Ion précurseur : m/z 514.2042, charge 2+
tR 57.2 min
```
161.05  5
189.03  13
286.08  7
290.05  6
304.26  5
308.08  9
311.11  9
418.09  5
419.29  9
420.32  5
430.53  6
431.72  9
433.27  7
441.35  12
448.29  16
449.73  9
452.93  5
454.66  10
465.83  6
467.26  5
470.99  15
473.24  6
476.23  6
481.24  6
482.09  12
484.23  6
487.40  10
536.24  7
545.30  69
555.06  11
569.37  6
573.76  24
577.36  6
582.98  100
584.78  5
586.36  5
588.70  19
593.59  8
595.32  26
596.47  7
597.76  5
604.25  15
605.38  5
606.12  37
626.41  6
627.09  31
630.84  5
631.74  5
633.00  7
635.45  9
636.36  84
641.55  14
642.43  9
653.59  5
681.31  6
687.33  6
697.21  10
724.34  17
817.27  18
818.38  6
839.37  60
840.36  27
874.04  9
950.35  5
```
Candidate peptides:
  STDEFHYE, probability 99%
PTMs: none; Calculated mass: 1026.3931 Da; Intensity explained: 24%; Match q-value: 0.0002; Species: Schizosaccharomyces pombe; Order not fixed by the main ion series: Y7-E8
What each peak is: 311.11 -> y2; 448.29 -> y3; 595.32 -> y4; 724.34 -> y5; 839.37 -> y6; 470.99 -> y7++; 189.03 -> b2; 304.26 -> b3; 433.27 -> b4; 577.36 -> y4-H2O; 286.08 -> b3-H2O; 161.05 -> a2; 596.47 -> y4 isotope; 840.36 -> y6 isotope

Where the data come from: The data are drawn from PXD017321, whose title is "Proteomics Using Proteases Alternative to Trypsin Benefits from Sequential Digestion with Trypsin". Source species: Schizosaccharomyces pombe OY26. Recorded for this sample: strain: oy26; material: whole cell lysate; extract: in-gel digest with GluC. Digested with Glu-C. MS2 spectra: CID, acquired on LTQ Orbitrap Elite. Expect fragment mass errors of up to 0.5 m/z.